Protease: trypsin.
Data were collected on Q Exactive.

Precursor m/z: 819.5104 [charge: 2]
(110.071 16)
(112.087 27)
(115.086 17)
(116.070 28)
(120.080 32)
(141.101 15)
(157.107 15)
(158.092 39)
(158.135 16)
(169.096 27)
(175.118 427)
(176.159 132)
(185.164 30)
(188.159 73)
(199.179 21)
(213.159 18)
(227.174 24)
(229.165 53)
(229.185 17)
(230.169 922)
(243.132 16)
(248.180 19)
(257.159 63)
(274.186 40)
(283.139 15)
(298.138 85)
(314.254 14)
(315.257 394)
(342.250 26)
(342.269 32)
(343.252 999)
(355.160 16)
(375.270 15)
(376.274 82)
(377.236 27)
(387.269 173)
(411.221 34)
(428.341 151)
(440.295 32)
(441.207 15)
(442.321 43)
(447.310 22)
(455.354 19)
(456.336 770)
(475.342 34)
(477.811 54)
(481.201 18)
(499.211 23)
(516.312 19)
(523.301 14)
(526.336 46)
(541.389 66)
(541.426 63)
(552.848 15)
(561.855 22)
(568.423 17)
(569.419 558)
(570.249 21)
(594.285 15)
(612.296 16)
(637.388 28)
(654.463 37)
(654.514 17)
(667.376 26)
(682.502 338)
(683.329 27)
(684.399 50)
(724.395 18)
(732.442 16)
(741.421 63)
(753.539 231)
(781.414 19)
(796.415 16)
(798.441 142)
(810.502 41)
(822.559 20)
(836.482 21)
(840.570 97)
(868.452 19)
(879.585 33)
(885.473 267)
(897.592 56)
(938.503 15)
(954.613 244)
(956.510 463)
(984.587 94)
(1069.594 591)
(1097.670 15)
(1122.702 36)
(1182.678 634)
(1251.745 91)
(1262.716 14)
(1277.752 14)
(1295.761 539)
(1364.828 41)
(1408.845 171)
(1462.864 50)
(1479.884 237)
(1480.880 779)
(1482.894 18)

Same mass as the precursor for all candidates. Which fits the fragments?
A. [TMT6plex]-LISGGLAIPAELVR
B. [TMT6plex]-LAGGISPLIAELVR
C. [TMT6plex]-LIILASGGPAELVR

Choice C, [TMT6plex]-LIILASGGPAELVR.

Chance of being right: 0.99
Matched peaks:
immonium R-NH3 112.087
PA-CO internal 141.101
y1-H2O 157.107
y1-NH3 158.092
PA internal 169.096
y1 175.118
LV-CO internal 185.164
II-CO internal 199.179
LV internal 213.159
II internal 227.174
tag ion 230.169
EL internal 243.132
y2-NH3 257.159
y2 274.186
GGPA internal 283.139
PAE internal 298.138
a1 315.257
b1 343.252
GPAE internal 355.160
y3 387.269
PAEL internal 411.221
a2 428.341
b2 456.336
y4 516.312
a3 541.426
b3 569.419
y6-NH3 667.376
b4 682.502
y6 684.399
y7-NH3 724.395
y7 741.421
b5 753.539
y8-NH3 781.414
y8 798.441
prec-H2O++ 810.502
b6-H2O 822.559
b6 840.570
y9-NH3 868.452
b7-H2O 879.585
y9 885.473
b7 897.592
y10-H2O 938.503
b8 954.613
y10 956.510
y11 1069.594
b10 1122.702
y12 1182.678
b11 1251.745
y13-H2O 1277.752
y13 1295.761
b12 1364.828